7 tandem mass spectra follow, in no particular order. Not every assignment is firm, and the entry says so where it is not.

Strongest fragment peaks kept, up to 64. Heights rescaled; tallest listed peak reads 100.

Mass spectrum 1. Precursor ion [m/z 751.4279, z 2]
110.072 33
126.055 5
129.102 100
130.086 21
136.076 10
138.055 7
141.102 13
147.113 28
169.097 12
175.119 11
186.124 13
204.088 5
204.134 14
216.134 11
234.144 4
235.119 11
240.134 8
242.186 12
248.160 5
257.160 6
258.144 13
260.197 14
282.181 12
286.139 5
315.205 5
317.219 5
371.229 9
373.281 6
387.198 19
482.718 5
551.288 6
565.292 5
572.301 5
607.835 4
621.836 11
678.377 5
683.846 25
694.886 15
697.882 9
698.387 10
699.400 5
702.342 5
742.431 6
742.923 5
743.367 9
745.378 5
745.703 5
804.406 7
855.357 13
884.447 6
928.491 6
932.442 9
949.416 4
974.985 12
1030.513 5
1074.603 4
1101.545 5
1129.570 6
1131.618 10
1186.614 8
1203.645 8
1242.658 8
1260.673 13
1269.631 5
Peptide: LKESEEK(cam)EVLLK
Match confidence: 0.30
Could also be: LKESEEKE(cam)VLLK (0.10); LKESEE(cam)KEVLLK (0.10); LKESE(cam)EKEVLLK (0.10); none of these (0.40)
Fragment ions for the first candidate: {"y1": 147.113, "y2": 260.197, "y3": 373.281, "y9": 1131.618, "y10": 1260.673, "y11^2": 694.886, "b2": 242.186, "b3": 371.229, "b8": 1030.513, "b9": 1129.570, "b9^2": 565.292, "b10": 1242.658, "b10^2": 621.836, "b11^2": 678.377, "y1-H2O": 129.102, "y1-NH3": 130.086, "precursor-H2O^2": 742.431, "precursor-NH3^2": 742.923}

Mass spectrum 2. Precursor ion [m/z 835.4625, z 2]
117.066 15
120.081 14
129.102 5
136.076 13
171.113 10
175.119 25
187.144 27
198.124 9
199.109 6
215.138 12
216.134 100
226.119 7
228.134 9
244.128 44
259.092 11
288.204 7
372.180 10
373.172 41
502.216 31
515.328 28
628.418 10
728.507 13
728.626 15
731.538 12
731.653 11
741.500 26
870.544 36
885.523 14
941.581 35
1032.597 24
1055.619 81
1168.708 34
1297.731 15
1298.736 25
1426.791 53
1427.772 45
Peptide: DKELEGLQVK(glut)IQR
Match confidence: 0.30
Could also be: DKEELGLQVK(glut)IQR (0.05); none of these (0.65)
Fragment ions for the first candidate: {"y1": 175.119, "y6": 885.523, "y8": 1055.619, "y10": 1297.731, "y11": 1426.791, "b2": 244.128, "b3": 373.172, "b2-H2O": 226.119, "a2": 216.134, "int GL": 171.113, "int QV": 228.134}

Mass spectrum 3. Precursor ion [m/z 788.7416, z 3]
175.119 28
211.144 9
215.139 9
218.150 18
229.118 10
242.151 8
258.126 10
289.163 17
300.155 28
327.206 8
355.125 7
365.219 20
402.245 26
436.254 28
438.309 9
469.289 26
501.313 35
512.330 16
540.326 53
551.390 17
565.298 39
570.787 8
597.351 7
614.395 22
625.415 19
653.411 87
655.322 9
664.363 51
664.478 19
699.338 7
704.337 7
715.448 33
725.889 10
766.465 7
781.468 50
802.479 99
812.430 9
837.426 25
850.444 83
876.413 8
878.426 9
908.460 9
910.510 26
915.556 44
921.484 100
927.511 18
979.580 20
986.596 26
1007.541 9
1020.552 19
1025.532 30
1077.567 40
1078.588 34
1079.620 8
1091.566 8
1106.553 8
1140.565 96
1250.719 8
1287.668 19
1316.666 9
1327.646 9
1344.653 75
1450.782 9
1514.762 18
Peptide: RLAQALQEDDFGVAWVEAFAK
Match confidence: 0.99
Chemical formula: C108H162N28O32 | Calculated mass: 2363.1910 Da | Error: +5.1 ppm | Source protein: Something about silencing protein 10 (UTP3, Q9NQZ2) | Location: 171-191
Fragment ions: {"y2": 218.150, "y3": 365.219, "y4": 436.254, "y5": 565.298, "y6": 664.363, "y7": 850.444, "y8": 921.484, "y9": 1020.552, "y10": 1077.567, "b4": 469.289, "b5": 540.326, "b6": 653.411, "b6^2": 327.206, "b7": 781.468, "b8": 910.510, "b9": 1025.532, "b10": 1140.565, "b10^2": 570.787, "b12": 1344.653, "b14": 1514.762, "a5": 512.330, "a6": 625.415, "a12": 1316.666, "int VE": 229.118, "int LQ": 242.151, "int VEA": 300.155}

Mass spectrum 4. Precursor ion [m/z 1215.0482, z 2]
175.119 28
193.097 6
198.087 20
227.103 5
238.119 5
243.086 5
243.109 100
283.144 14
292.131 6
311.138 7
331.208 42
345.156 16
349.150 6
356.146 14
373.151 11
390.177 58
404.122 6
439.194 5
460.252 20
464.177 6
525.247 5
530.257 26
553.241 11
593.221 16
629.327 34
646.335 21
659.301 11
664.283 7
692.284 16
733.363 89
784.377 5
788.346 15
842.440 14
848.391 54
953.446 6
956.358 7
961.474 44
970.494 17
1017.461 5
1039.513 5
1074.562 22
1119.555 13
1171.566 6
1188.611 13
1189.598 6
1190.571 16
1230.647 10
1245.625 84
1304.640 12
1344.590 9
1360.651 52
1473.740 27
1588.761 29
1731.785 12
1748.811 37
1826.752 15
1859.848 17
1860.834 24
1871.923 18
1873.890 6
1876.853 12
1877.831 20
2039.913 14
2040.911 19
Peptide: (cam)-GQFYQC(cam)DLDGNLLDSWEGVR
Match confidence: 0.70
Could also be: none of these (0.30)
Fragment ions: {"y1": 175.119, "y3": 331.208, "y4": 460.252, "y5": 646.335, "y6": 733.363, "y7": 848.391, "y8": 961.474, "y9": 1074.562, "y10": 1188.611, "y11": 1245.625, "y12": 1360.651, "y13": 1473.740, "y14": 1588.761, "y16": 1876.853, "y17": 2039.913, "b2": 243.109, "b3": 390.177, "b4": 553.241, "b7": 956.358, "y10-NH3": 1171.566, "b3-NH3": 373.151, "a4": 525.247, "int FY-CO": 283.144, "int YQ": 292.131, "int FY": 311.138, "int QC(cam)D": 404.122, "y17 iso1": 2040.911}

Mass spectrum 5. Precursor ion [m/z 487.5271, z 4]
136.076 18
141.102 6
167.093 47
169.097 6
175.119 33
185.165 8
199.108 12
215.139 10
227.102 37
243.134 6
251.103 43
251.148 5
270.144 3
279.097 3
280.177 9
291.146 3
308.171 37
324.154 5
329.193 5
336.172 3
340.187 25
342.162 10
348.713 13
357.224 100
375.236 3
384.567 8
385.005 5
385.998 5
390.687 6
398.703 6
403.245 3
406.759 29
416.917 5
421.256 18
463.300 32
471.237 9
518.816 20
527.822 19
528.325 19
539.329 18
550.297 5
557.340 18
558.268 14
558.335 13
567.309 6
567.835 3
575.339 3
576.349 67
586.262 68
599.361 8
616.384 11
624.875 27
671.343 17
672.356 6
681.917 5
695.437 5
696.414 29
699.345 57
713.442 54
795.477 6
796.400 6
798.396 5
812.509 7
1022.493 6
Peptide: DYLH(cam)LPPEIVPATLRR
Match confidence: 0.45
Could also be: (cam)-DYLHLPPEIVPATLRR (0.25); none of these (0.30)
Fragment ions for the first candidate: {"y1": 175.119, "y5": 616.384, "y6": 713.442, "y6^2": 357.224, "y7": 812.509, "y7^2": 406.759, "y8^2": 463.300, "y9^2": 527.822, "y10^2": 576.349, "y10^3": 384.567, "y11^2": 624.875, "y11^3": 416.917, "b2": 279.097, "b4": 586.262, "b5": 699.345, "b6": 796.400, "b6^2": 398.703, "b8": 1022.493, "y4-NH3": 528.325, "y5-NH3": 599.361, "y6-H2O": 695.437, "y6-NH3": 696.414, "y6-NH3^2": 348.713, "y7-NH3": 795.477, "y9-H2O^2": 518.816, "y10-NH3^2": 567.835, "a2": 251.103, "a4": 558.268, "int PA-CO": 141.102, "int PA": 169.097, "int PE-CO": 199.108, "int TL": 215.139, "int PE": 227.102, "int EI": 243.134, "int PAT": 270.144, "int LH(cam)-CO": 280.177, "int LH(cam)": 308.171, "int PPE": 324.154, "int PEI": 340.187, "int LH(cam)L": 421.256, "int YLH(cam)": 471.237, "int PATLR": 539.329, "imm Y": 136.076}

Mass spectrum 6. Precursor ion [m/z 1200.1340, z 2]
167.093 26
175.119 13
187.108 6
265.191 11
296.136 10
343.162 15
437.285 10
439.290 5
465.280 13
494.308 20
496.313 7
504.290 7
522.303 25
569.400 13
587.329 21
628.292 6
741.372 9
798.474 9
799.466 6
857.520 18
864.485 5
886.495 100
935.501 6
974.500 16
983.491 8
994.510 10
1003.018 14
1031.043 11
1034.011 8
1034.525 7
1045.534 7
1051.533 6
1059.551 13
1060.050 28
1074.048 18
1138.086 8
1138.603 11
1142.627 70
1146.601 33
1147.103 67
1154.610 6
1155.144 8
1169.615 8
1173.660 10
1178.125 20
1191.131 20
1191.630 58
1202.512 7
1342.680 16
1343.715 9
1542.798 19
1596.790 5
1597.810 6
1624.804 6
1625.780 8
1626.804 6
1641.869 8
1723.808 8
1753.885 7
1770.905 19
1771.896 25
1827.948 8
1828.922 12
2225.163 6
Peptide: DVQIGDIVTVGEC(cam)RPLSK(cam)TVR
Match confidence: 0.35
Could also be: none of these (0.65)
Fragment ions: {"y1": 175.119, "y7": 857.520, "y9": 1173.660, "y15^2": 886.495, "y20^2": 1142.627, "b3": 343.162, "b6": 628.292, "b7": 741.372, "b20": 2225.163, "y11-NH3": 1342.680, "y13-NH3": 1542.798, "y14-NH3": 1641.869, "y16-NH3^2": 935.501, "a2": 187.108, "precursor-H2O^2": 1191.131, "precursor-NH3^2": 1191.630}

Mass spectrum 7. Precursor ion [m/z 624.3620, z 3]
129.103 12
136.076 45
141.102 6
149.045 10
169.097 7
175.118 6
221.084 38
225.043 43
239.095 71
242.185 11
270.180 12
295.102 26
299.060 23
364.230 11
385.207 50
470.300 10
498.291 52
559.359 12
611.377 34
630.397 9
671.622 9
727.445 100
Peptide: (cam)-VLDILLEQYPALITGR
Match confidence: 0.75
Could also be: none of these (0.25)
Fragment ions: {"y1": 175.118, "y5": 559.359, "y6": 630.397, "y7": 727.445, "y7^2": 364.230, "b2": 270.180, "b3": 385.207, "b4": 498.291, "b5": 611.377, "a1": 129.103, "a2": 242.185, "a4": 470.300, "int PA-CO": 141.102, "int PA": 169.097, "imm Y": 136.076}

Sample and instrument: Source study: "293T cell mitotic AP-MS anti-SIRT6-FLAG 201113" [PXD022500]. The sample comes from Homo sapiens. Conditions of this sample: strain: HEK293T; material: cells; treatment: paclitaxel (mitotic arrest); time: mitosis; medium: DMEM with 10% fetal bovine serum; extract: anti-FLAG immunoprecipitation, in-gel digest. Proteolysis: trypsin. Instrument = Q Exactive HF; fragmentation = HCD.